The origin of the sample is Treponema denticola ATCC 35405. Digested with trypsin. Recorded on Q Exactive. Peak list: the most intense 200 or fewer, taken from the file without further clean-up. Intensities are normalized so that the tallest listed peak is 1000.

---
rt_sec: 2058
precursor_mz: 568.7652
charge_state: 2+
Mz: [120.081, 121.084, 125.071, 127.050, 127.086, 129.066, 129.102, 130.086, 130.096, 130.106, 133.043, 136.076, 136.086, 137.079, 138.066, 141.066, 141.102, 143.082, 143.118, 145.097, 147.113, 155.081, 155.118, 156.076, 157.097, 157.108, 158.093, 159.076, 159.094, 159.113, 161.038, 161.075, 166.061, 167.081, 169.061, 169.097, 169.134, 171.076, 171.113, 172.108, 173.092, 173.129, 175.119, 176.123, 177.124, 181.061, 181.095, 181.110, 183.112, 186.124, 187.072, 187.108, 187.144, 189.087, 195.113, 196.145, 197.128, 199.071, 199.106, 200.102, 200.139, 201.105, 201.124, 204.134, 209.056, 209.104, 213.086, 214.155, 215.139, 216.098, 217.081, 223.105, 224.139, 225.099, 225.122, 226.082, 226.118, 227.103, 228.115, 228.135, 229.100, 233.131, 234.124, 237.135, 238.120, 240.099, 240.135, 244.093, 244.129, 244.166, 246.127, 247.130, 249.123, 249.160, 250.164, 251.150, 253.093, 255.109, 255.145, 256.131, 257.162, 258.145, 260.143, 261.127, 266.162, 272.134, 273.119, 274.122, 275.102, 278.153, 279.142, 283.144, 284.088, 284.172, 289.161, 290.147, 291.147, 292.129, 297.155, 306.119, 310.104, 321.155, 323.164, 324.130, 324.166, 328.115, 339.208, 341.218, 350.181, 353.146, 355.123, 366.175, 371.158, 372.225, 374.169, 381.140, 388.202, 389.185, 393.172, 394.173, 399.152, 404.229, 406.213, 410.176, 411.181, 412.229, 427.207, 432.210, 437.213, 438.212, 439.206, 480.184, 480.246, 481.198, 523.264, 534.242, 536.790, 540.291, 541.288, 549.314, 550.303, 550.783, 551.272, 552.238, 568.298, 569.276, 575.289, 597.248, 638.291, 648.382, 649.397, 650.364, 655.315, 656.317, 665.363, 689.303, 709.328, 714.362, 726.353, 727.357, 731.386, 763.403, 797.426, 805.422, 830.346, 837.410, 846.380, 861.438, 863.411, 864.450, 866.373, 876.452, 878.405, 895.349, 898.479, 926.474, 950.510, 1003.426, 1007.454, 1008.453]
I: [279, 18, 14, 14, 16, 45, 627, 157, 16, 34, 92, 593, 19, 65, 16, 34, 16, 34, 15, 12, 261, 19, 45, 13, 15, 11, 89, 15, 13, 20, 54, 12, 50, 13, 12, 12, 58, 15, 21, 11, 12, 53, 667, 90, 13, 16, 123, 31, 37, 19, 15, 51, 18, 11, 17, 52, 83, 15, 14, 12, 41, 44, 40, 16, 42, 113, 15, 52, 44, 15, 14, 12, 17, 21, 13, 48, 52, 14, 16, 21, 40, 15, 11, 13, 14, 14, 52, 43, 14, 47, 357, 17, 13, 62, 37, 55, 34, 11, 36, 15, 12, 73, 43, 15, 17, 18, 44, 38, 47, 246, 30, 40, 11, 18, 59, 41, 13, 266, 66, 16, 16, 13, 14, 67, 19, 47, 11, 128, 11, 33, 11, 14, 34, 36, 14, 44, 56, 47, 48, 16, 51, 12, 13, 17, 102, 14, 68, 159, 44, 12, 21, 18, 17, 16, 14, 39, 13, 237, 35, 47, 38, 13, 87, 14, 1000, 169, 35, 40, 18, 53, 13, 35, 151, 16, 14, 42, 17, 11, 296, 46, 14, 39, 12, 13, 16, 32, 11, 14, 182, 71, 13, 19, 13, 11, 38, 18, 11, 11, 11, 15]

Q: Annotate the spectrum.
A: y1 +R (175.119) | y2 +D (290.147) | y3 +H (427.207) | y4 +I (540.291) | y5 +D (655.315) | y6 +A (726.353) | y7 +H (863.411) | y7++ (432.210) | b3 +C(+57.02)IH (411.181) | b5 +AD (597.248) | y1-H2O (157.108) | y1-NH3 (158.093) | y2-H2O (272.134) | y2-NH3 (273.119) | y3-NH3 (410.176) | y4-NH3 (523.264) | y5-NH3 (638.291) | y6-NH3 (709.328) | y7-NH3 (846.380) | y8-NH3++ (480.246) | b3-H2O (393.172) | a1 (133.043) | a2 (246.127) | HAD internal (324.130) | DIH internal (366.175) | IHAD internal (437.213) | y1-NH3 M+1 (159.094) | y1 M+1 (176.123) | y1 M+2 (177.124) | a2 M+1 (247.130) | y2 M+1 (291.147) | b3-H2O M+1 (394.173) | IHAD internal M+1 (438.212) | y5 M+1 (656.317) | y6 M+1 (727.357)

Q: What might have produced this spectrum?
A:
- C(+57.02)IHADIHDR (firm)

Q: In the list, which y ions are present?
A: y1, y2, y3, y4, y5, y6 and y7.

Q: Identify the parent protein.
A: Metallo-beta-lactamase family protein (TDE_1078, Q73NS4), residues 12 to 20.

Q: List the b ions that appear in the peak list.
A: b3 and b5.

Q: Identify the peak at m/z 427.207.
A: The signal at m/z 427.207 is annotated y3: the last 3 residues (HDR), charge 1+.